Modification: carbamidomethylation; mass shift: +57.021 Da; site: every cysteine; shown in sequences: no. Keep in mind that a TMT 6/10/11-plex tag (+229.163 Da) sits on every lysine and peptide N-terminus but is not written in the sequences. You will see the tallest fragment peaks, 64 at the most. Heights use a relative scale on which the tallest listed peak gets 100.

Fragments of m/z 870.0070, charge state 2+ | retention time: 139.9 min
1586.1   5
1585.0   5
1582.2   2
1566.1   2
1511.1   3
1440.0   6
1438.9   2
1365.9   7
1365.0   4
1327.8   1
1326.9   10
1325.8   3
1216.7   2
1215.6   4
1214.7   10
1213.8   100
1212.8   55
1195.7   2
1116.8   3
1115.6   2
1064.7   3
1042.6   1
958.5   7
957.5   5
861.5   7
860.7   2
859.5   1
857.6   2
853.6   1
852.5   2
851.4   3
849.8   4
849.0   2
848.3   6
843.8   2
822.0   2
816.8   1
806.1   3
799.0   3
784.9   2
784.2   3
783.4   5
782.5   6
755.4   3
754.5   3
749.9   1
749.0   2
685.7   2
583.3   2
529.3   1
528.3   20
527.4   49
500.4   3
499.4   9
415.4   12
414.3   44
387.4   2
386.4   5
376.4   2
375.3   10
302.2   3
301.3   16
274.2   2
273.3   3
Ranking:
1. ALIPGTPALWDSIR: 99%
Molecular formula: C78[13C]4H132N19[15N]O21 | Calculated mass: 1737.9980 Da | Intensity explained: 50% | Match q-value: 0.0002 | Species: Paratrimastix pyriformis | Measured neutral mass: 1737.999 Da
Fragment annotation: [(375.3, "y_3"), (860.7, "y_7"), (957.5, "y_8"), (1212.8, "y_11"), (1325.8, "y_12"), (1438.9, "y_13"), (301.3, "b_1"), (414.3, "b_2"), (527.4, "b_3"), (782.5, "b_6"), (1365.0, "b_11"), (273.3, "a_1"), (386.4, "a_2"), (499.4, "a_3"), (754.5, "a_6"), (376.4, "y_3 iso1"), (415.4, "b_2 iso1"), (528.3, "b_3 iso1")]

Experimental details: Taxon: Paratrimastix pyriformis. Experimental condition: material: cells; tmt channels: differential centrifugation subcellular fractions (LOPIT). The protein sample was treated with trypsin for digestion. Instrument = Orbitrap Fusion; fragmentation = CID. MS2 resolution: low (0.5 m/z tolerance).